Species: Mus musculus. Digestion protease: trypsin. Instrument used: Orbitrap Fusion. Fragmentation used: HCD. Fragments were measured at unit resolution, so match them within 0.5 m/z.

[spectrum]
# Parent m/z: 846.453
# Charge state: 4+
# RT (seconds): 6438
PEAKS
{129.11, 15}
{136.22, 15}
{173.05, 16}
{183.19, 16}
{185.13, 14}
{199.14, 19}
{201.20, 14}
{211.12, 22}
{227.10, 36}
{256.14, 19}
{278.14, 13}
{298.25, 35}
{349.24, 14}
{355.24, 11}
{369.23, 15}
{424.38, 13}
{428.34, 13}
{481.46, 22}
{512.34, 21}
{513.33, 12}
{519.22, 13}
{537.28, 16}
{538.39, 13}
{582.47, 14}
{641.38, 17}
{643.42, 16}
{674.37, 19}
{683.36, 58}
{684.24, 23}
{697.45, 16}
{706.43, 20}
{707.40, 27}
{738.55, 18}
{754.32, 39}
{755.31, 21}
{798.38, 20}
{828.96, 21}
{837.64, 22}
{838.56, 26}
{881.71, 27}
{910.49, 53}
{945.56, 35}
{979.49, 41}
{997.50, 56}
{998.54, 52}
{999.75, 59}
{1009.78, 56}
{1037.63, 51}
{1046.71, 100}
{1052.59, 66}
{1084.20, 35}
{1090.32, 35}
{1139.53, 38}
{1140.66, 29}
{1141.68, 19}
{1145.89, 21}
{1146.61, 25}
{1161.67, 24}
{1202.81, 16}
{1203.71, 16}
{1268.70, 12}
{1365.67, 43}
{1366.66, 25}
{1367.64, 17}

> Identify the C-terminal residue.
Residue: lysine (K).

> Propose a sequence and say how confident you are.
1. GPTPAILESLISINNKLQQPEAASGVLEYAMK: 0.99

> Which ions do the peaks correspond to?
129.11 y1-18
256.14 b3
278.14 y2
349.24 y3
512.34 y4
519.22 b6-18
537.28 b6
641.38 y5
683.36 y13^2
754.32 y6
755.31 y6 isotope
881.71 b17^2
910.49 y8
945.56 b18^2
979.49 b10
997.50 y9
1009.78 b19^2
1139.53 y11
1140.66 y11 isotope
1161.67 b12-18
1202.81 y22^2
1268.70 y12
1365.67 y13
1366.66 y13 isotope

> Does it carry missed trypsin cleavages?
1, namely after K16.